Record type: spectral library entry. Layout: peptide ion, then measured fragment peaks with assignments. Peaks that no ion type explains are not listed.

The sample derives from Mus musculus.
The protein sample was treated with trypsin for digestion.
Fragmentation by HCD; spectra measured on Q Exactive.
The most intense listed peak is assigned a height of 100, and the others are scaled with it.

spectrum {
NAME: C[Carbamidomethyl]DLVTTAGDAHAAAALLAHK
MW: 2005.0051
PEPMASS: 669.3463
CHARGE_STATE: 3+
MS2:
1) 173.056   3 "int(GD)"
2) 183.113   4 "int(VT-H2O)"
3) 201.124   3 "int(VT)"
4) 209.104   7 "int(AH)"
5) 248.069   6 "a2"
6) 266.163   7 "y2-H2O"
7) 276.065   81 "b2"
8) 284.171   9 "y2"
9) 355.210   7 "y3"
10) 361.155   7 "a3"
11) 389.149   100 "b3"
12) 468.295   5 "y4"
13) 488.220   6 "b4"
14) 623.333   5 "y13++"
15) 658.855   17 "y14++"
16) 709.379   17 "y15++"
17) 723.452   6 "y7"
18) 750.896   8 "y16-H2O++"
19) 759.905   82 "y16++"
20) 794.485   15 "y8"
21) 809.438   43 "y17++"
22) 865.528   21 "y9"
23) 865.981   18 "y18++"
24) 1002.578   7 "y10"
25) 1245.651   5 "y13"
}
ID confidence: high, 99%

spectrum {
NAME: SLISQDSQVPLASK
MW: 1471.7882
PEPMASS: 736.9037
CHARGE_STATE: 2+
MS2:
1) 129.102   5 "y1-H2O"
2) 173.128   45 "a2"
3) 201.123   54 "b2"
4) 216.099   13 "int(SQ)"
5) 234.144   13 "y2"
6) 305.183   12 "y3"
7) 314.209   8 "b3"
8) 331.124   6 "int(SQD)"
9) 369.213   5 "int(PLAS)"
10) 401.236   5 "b4"
11) 515.321   100 "y5"
12) 527.785   4 "y10-H2O++"
13) 614.388   12 "y6"
14) 829.481   23 "y8"
15) 944.504   29 "y9"
16) 958.493   4 "b9"
17) 1072.560   15 "y10"
18) 1159.600   51 "y11"
19) 1272.661   5 "y12"
}
ID confidence: high, 99%

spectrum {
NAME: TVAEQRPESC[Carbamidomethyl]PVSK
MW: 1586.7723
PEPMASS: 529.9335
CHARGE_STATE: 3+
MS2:
1) 129.103   15 "y1-H2O"
2) 130.086   7 "y1-NH3"
3) 133.043   3 "immonium C(cam)"
4) 147.113   8 "y1"
5) 173.093   1 "int(AE-CO)"
6) 173.129   100 "a2"
7) 183.112   3 "b2-H2O"
8) 201.088   2 "int(AE)"
9) 201.124   15 "b2"
10) 216.136   3 "y2-H2O"
11) 234.145   20 "y2"
12) 329.146   2 "int(AEQ)"
13) 430.266   6 "y4"
14) 485.249   3 "int(AEQR)"
15) 521.268   2 "y9-H2O++"
16) 585.295   2 "y10-H2O++"
17) 594.297   11 "y10++"
18) 658.821   9 "y11++"
19) 677.334   2 "y6"
20) 685.831   3 "y12-NH3++"
21) 686.338   4 "y12-NH3++ M+1"
22) 694.336   86 "y12++"
23) 743.878   3 "y13++"
24) 744.372   4 "y13++ M+1"
}
ID confidence: high, 99%

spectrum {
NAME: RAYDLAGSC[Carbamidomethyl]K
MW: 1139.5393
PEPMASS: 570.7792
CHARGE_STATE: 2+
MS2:
1) 84.081   82 "immonium K-NH3"
2) 86.097   22 "immonium L/I"
3) 129.102   95 "y1-H2O"
4) 130.087   51 "y1-NH3"
5) 133.043   72 "immonium C(cam)"
6) 147.113   100 "y1"
7) 307.144   19 "y2"
8) 329.181   13 "int(LAGS)"
9) 345.684   12 "b6++"
10) 394.177   49 "y3"
11) 451.199   21 "y4"
12) 506.236   73 "b4"
13) 561.771   47 "precursor-H2O++"
14) 619.322   19 "b5"
15) 635.319   21 "y6"
16) 690.354   24 "b6"
17) 747.371   24 "b7"
18) 806.411   15 "a8"
19) 816.392   23 "b8-H2O"
20) 834.406   25 "b8"
21) 966.439   22 "y9-H2O"
22) 994.430   23 "b9"
}
ID confidence: high, 99%

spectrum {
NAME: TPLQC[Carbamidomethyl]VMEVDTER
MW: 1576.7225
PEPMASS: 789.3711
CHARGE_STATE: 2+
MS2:
1) 171.113   25 "a2"
2) 175.119   27 "y1"
3) 199.108   20 "b2"
4) 294.180   15 "b3-H2O"
5) 405.209   25 "y3"
6) 440.247   12 "b4"
7) 619.294   14 "y5"
8) 699.346   13 "b6"
9) 738.838   22 "y12++"
10) 748.352   19 "y6"
11) 879.392   49 "y7"
12) 978.459   41 "y8"
13) 1138.490   100 "y9"
14) 1266.525   42 "y10"
15) 1379.623   48 "y11"
}
ID confidence: high, 99%